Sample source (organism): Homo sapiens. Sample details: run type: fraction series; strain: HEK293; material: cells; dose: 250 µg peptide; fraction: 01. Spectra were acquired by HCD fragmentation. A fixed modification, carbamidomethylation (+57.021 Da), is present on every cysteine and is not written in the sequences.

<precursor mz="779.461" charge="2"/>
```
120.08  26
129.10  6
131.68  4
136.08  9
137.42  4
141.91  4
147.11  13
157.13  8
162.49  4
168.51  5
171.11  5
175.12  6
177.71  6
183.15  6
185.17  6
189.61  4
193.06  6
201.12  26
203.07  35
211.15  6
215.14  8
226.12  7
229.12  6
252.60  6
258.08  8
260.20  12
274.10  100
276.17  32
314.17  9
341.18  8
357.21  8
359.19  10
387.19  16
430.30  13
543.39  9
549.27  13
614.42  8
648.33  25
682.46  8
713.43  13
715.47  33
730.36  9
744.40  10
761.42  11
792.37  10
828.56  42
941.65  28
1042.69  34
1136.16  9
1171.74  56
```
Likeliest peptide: SDAIETLLTAIAVIK (0.99)
Modifications: none
Formula: C70H124N16O23
Intensity explained: 61%
Neutral mass: 1556.907 Da
Residues the ladder does not order: S1-D2, A12-V13
Interpreted peaks: 129.10 [y1-H2O]; 147.11 [y1]; 171.11 [int. AV]; 203.07 [b2]; 215.14 [int. TL]; 260.20 [y2]; 274.10 [b3]; 314.17 [int. AIE]; 357.21 [int. TAIA]; 359.19 [a4]; 387.19 [b4]; 430.30 [y4]; 543.39 [y5]; 614.42 [y6]; 715.47 [y7]; 730.36 [b7]; 828.56 [y8]; 941.65 [y9]; 1042.69 [y10]; 1171.74 [y11]